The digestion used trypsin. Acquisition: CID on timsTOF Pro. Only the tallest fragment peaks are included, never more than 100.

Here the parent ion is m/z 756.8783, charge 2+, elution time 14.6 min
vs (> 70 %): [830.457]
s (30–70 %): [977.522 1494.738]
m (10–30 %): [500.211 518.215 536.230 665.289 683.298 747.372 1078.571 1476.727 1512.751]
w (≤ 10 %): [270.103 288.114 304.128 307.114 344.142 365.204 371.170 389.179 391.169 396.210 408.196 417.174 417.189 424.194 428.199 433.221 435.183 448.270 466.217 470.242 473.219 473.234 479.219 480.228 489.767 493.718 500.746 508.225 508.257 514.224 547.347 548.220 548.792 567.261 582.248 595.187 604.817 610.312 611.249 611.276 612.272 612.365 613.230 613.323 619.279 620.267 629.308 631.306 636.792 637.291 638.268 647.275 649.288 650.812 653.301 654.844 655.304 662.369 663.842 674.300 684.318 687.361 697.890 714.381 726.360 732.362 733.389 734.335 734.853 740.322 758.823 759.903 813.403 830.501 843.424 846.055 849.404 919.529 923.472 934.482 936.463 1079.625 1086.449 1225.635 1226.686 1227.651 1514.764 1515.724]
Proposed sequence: EGTFTFPADVTTVK (99%)
Mods: none | Mass error: -5.8 ppm | Intensity explained: 56% | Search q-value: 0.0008 | Measured neutral mass: 1511.742 Da | Peptide ends: one end was not made by the enzyme | Stretches of unproven order: E1-G2, P7-A8, T11-K14
Peak assignments: 448.270 y4, 547.347 y5 +V, 662.369 y6 +D, 830.457 y8 +PA, 977.522 y9 +F, 1078.571 y10 +T, 1225.635 y11 +F, 613.323 y11(2+), 663.842 y12(2+) +T, 288.114 b3 +EGT, 435.183 b4 +F, 536.230 b5 +T, 683.298 b6 +F, 604.817 y11-17(2+), 654.844 y12-18(2+), 270.103 b3-18, 417.174 b4-18, 518.215 b5-18, 665.289 b6-18, 655.304 a6, 1512.751 precursor